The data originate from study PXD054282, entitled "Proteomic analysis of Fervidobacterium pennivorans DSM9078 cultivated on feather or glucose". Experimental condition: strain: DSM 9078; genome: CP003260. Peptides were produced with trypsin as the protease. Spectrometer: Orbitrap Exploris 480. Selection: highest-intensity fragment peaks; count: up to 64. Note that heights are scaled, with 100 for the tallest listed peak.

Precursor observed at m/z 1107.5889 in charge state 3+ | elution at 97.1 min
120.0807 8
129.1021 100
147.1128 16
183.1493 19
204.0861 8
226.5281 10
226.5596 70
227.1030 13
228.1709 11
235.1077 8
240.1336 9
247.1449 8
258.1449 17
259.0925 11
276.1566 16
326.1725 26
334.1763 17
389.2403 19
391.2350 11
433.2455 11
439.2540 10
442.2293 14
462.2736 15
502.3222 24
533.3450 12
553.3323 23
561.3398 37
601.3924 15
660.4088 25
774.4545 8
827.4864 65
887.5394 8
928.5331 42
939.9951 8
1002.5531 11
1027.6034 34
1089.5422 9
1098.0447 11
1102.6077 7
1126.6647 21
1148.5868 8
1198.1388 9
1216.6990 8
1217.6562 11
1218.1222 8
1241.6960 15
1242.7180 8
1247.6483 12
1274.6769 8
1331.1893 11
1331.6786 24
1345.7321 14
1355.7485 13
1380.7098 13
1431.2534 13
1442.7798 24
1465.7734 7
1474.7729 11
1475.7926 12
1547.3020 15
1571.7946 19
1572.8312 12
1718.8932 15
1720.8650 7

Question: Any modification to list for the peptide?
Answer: No, none to report.

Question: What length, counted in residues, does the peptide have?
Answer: The peptide has 29 residues.

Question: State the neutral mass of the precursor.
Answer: The neutral mass is 3319.745 Da, from (m/z − 1.00728) × 3.

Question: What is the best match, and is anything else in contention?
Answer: KVYAVVNLDTLEEKFESNDVVTPEVLLEK - 99%

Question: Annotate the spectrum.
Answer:
mz,ion
120.0807,Imm-F
129.1021,y1-H2O
147.1128,y1
227.1030,internal PE
228.1709,b2
235.1077,internal YA
258.1449,y2-H2O
259.0925,internal EE
276.1566,y2
326.1725,internal PEV
334.1763,internal VYA
389.2403,y3
391.2350,b3
433.2455,internal VYAV
439.2540,internal PEVL
442.2293,internal VNLD
462.2736,b4
502.3222,y4
533.3450,a5
561.3398,b5
601.3924,y5
660.4088,b6
774.4545,b7
827.4864,y7
887.5394,b8
928.5331,y8
939.9951,b16^2
1002.5531,b9
1027.6034,y9
1089.5422,b19-NH3^2
1098.0447,b19^2
1126.6647,y10
1216.6990,b11
1241.6960,y11
1247.6483,b22^2
1331.1893,y23^2
1345.7321,b12
1355.7485,y12
1380.7098,y24^2
1442.7798,y13
1465.7734,y26^2
1474.7729,b13
1547.3020,y27^2
1571.7946,y14
1718.8932,y15

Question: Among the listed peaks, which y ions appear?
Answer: y1, y2, y3, y4, y5, y7, y8, y9, y10, y11, y12, y13, y14, y15, y23, y24, y26 and y27.

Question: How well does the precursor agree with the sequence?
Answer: Theory gives m/z 1107.5886; the error is then +0.3 ppm.

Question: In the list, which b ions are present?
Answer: b2, b3, b4, b5, b6, b7, b8, b9, b11, b12, b13, b16, b19 and b22.

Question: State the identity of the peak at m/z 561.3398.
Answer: m/z 561.3398: b5, the first 5 residues (KVYAV), charge 1+.